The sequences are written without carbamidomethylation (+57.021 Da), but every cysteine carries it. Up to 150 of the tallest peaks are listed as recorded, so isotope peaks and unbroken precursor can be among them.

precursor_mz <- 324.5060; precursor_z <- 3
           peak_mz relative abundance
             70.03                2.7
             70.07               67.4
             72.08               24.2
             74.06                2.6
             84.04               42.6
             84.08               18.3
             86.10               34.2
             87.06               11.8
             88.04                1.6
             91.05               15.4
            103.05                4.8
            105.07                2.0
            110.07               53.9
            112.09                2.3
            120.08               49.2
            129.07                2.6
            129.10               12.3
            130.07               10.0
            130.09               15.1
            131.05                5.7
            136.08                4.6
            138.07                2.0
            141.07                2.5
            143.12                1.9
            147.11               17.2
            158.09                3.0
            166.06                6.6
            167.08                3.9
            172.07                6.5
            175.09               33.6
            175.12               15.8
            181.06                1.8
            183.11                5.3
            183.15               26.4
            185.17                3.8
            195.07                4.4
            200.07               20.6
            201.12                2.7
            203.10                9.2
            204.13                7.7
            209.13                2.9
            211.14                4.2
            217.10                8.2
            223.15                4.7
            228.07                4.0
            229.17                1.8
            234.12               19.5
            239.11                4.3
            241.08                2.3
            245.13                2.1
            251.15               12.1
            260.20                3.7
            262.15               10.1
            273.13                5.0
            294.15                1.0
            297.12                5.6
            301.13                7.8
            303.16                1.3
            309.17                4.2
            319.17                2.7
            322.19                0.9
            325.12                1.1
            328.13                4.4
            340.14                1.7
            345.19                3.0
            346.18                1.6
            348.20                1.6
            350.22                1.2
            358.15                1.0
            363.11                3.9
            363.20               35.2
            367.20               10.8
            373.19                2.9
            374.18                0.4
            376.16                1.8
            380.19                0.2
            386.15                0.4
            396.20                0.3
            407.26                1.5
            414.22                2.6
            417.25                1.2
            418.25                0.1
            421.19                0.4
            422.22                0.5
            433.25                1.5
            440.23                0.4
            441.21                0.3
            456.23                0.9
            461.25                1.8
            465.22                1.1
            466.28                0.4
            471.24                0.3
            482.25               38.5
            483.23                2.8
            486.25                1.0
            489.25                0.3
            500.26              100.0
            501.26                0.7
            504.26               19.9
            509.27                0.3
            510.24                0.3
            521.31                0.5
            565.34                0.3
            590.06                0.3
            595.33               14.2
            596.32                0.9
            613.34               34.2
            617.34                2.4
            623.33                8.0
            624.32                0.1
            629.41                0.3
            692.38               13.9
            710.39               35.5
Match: NFPLHTSR, probability 0.99
Modified residues: none | Formula: C43H66N14O12 | Mass error: -2.4 ppm | Share of listed intensity explained: 59% | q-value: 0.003 | Measured neutral mass: 970.496 Da
Peaks accounted for: 70.07 = imm P; 74.06 = imm T; 86.10 = imm L/I; 87.06 = a1; 110.07 = imm H; 112.09 = imm R-NH3; 120.08 = imm F; 158.09 = y1-NH3; 175.12 = y1; 183.15 = internal PL-CO; 211.14 = internal PL; 223.15 = internal LH-CO; 234.12 = a2; 239.11 = internal HT; 245.13 = y2-NH3; 251.15 = internal LH; 262.15 = y2; 345.19 = y3-H2O; 348.20 = internal PLH; 363.20 = y3; 482.25 = y4-H2O; 483.23 = y4-NH3; 500.26 = y4; 501.26 = y4 13C; 595.33 = y5-H2O; 613.34 = y5; 692.38 = y6-H2O; 710.39 = y6

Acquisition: The biological source of the sample is Schistosoma mansoni. Recorded for this sample: material: male posterior third (back end); time: adult, 45 days after mouse infection; sex: male. Digestion: trypsin.